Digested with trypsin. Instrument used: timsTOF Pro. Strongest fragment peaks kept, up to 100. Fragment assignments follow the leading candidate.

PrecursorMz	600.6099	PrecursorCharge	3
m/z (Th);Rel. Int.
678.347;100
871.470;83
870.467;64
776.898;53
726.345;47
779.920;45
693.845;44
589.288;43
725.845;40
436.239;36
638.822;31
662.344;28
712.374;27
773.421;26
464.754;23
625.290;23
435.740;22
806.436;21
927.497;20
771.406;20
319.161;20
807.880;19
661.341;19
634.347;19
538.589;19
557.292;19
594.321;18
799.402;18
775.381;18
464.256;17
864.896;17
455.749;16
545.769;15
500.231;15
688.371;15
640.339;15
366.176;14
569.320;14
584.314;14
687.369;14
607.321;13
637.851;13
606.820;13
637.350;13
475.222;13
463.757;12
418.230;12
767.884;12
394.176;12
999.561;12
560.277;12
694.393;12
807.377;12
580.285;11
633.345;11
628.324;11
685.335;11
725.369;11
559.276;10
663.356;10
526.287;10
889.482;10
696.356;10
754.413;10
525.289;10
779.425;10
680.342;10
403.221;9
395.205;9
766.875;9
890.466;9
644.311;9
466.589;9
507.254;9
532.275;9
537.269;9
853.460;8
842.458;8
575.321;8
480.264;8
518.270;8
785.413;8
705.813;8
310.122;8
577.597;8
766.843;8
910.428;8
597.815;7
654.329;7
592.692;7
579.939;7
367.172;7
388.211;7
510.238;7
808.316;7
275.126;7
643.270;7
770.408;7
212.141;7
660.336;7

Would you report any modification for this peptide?
Modified: yes (propionamide on C4 and oxidation on M8).

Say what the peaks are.
319.161 y3 +DGK, 418.230 y4 +V, 678.347 y6 +PY, 806.436 y7 +K, 545.769 y9²⁺ +HM(ox), 589.288 y10²⁺ +S, 638.822 y11²⁺ +V, 725.845 y12²⁺ +C(pam), 807.377 y13²⁺ +Y, 538.589 y13³⁺, 864.896 y14²⁺ +D, 660.336 y6-H2O, 889.482 y8-CH4SO, 557.292 y10-CH4SO²⁺, 580.285 y10-H2O²⁺, 606.820 y11-CH4SO²⁺, 693.845 y12-CH4SO²⁺, 775.381 y13-CH4SO²⁺, 607.321 y11-CH4SO²⁺ M+1, 726.345 y12²⁺ M+1, 807.880 y13²⁺ M+1

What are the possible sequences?
ADYC(pam)VSHM(ox)KPYVDGK
How sure: good